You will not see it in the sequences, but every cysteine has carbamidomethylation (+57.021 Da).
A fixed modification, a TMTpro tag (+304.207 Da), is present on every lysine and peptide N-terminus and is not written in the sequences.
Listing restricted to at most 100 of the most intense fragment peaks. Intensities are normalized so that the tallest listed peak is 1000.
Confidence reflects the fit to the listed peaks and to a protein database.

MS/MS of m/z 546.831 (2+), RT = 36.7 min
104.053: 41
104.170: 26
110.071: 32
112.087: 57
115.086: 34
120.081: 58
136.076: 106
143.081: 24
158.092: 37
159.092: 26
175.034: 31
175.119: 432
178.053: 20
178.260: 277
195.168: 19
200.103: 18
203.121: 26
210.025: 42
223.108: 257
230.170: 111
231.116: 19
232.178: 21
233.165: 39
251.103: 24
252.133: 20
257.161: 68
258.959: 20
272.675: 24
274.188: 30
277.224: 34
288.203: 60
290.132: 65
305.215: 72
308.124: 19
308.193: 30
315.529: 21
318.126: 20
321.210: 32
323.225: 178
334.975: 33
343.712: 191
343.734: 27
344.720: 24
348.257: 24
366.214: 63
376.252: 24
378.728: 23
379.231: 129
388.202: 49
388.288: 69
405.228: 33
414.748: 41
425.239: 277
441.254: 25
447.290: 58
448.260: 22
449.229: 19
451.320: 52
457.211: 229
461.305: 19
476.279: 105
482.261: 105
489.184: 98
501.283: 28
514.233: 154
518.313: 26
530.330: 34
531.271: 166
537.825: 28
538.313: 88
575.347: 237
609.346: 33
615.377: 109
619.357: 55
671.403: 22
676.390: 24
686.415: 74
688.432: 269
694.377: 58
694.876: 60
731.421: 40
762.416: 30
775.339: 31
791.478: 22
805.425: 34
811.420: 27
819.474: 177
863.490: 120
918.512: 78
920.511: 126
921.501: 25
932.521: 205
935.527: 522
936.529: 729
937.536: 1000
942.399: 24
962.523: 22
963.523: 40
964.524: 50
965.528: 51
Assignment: GNVIMVR
Probability: 0.99
Mods: only the fixed ones
Cleavages seen: 6 of 6
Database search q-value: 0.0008
Source protein: Ankyrin-1 (Ank1, Q02357)
Residues: 246-252
Measured neutral mass: 1091.647 Da
Stretches of unproven order: none
Ions assigned:
m/z 104.053: imm. M
m/z 112.087: imm. R-17
m/z 158.092: y1-17
m/z 175.119: y1
m/z 257.161: y2-17
m/z 274.188: y2
m/z 305.215: cleaved tag
m/z 366.214: y6^2
m/z 388.202: y3-17
m/z 405.228: y3
m/z 476.279: b2
m/z 501.283: y4-17
m/z 518.313: y4
m/z 537.825: p-18^2
m/z 538.313: p-17^2
m/z 575.347: b3
m/z 671.403: b4-17
m/z 688.432: b4
m/z 731.421: y6
m/z 791.478: a5
m/z 819.474: b5

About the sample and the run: Sample from Mus musculus. Conditions of this sample: material: heart. enzyme=trypsin. The fragmentation method was HCD, and the measurements were made on Orbitrap Fusion Lumos.